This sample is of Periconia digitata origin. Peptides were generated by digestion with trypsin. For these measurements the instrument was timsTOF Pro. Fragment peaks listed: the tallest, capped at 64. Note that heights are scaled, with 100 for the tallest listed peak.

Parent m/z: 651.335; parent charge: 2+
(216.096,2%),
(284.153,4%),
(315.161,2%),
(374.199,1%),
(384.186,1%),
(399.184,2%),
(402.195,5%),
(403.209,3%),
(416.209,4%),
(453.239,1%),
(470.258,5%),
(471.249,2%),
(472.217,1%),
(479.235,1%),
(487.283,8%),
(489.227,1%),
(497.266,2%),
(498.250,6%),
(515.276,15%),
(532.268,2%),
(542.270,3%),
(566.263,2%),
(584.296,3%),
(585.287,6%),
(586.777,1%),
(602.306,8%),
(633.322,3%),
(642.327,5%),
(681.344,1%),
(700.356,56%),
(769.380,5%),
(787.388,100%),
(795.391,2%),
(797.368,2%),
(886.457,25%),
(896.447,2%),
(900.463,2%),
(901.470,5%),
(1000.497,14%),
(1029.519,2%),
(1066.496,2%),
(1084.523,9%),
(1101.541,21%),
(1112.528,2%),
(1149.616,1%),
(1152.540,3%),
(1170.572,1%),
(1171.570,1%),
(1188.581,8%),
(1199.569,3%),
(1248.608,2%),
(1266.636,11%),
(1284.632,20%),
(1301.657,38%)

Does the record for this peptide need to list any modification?
No, there is none to report.

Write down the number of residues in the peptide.
12 residues.

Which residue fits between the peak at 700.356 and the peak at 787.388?
Between the peaks lies a gap of 87.032, matching serine (S), for which the residue mass is 87.032.

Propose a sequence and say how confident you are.
  LSTNVSPAEVER, confident, 99%

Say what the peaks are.
y4 = 532.268; y6 = 700.356; y7 = 787.388; y8 = 886.457; y9 = 1000.497; y10 = 1101.541; y11 = 1188.581; b4 = 416.209; b5 = 515.276; b6 = 602.306; y7-H2O = 769.380; y10-NH3 = 1084.523; y10-H2O++ = 542.270; y11-H2O = 1170.572; b3-H2O = 284.153; b4-NH3 = 399.184; b5-H2O = 497.266; b5-NH3 = 498.250; b6-H2O = 584.296; b6-NH3 = 585.287; b7-H2O = 681.344; a5 = 487.283; prec-H2O++ = 642.327; prec = 1301.657; internal TN = 216.096; internal TNV = 315.161; internal STNV = 402.195; y11-H2O 13C = 1171.570

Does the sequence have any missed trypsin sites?
No, none.